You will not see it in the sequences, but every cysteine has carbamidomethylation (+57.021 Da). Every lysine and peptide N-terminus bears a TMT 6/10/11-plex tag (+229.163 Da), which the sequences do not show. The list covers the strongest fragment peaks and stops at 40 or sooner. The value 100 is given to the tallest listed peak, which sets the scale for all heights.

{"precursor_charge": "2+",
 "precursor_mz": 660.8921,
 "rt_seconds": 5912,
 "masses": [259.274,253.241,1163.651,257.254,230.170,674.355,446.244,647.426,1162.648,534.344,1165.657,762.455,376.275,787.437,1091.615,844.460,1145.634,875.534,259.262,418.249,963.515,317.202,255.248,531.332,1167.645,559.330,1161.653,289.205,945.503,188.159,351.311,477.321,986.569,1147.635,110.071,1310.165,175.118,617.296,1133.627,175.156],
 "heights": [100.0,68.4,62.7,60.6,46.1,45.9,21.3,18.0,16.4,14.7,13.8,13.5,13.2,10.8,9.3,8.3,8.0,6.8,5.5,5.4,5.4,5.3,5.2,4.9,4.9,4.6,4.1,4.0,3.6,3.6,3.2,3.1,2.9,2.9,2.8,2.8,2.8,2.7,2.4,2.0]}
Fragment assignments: 376.275 = y1, 477.321 = y2, 534.344 = y3, 647.426 = y4, 762.455 = y5, 875.534 = y6, 317.202 = b1, 446.244 = b2, 559.330 = b3, 674.355 = b4, 787.437 = b5, 844.460 = b6, 945.503 = b7, 986.569 = y7-H2O, 289.205 = a1, 418.249 = a2, 531.332 = a3, 230.170 = cleaved tag
Proposed sequence: SEIDLGTK (prob. 99%)
Chemical formula: C52[13C]8H103N11[15N]2O19
Theoretical neutral mass: 1319.7702 Da
Share of listed intensity explained: 37%
Cleavages seen: 7 of 7
Protein: Receptor-interacting serine/threonine-protein kinase 5 (MGAL_10B022199, A0A8B6D3Z5)
Organism: Mytilus galloprovincialis
Precursor neutral mass: 1319.770 Da
Order taken from the database: none

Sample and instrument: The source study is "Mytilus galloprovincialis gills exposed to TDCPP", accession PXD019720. The origin of the sample is Mytilus galloprovincialis. Sample details: run type: fraction series; material: gills; mixed conditions: control, solvent control (acetone) and TDCPP 10 µg/L at 7 and 28 days; extract: high pH reversed-phase peptide fraction; fraction: fraction 4. The digesting enzyme was trypsin. The data come from LTQ Orbitrap Elite.